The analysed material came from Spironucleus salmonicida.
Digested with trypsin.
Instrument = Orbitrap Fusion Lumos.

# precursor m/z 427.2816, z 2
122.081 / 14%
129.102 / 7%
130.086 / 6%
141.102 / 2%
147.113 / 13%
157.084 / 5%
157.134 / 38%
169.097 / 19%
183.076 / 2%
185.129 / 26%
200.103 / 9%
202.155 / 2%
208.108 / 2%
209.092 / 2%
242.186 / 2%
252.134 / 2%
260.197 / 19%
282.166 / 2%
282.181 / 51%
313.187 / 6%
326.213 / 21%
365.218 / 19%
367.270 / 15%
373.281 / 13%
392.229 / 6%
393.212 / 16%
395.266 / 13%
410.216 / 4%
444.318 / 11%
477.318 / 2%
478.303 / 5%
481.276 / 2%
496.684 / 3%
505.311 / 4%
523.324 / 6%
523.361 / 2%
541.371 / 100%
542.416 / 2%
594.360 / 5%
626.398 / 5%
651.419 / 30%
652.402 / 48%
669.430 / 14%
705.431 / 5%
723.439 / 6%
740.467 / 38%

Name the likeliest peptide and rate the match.
LAQPALIK
ID confidence: 99%
Other possibilities: none

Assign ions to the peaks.
y1-H2O = 129.102 | y1-NH3 = 130.086 | int. PA-CO = 141.102 | y1 = 147.113 | a2 = 157.134 | int. PA = 169.097 | b2 = 185.129 | int. AQ = 200.103 | y2-H2O = 242.186 | y2 = 260.197 | int. PAL = 282.181 | b3 = 313.187 | y3 = 373.281 | b4-H2O = 392.229 | b4-NH3 = 393.212 | int. PALI = 395.266 | y4 = 444.318 | b5 = 481.276 | y5 = 541.371 | b6 = 594.360 | y6-NH3 = 652.402 | y6 = 669.430 | y7-NH3 = 723.439 | y7 = 740.467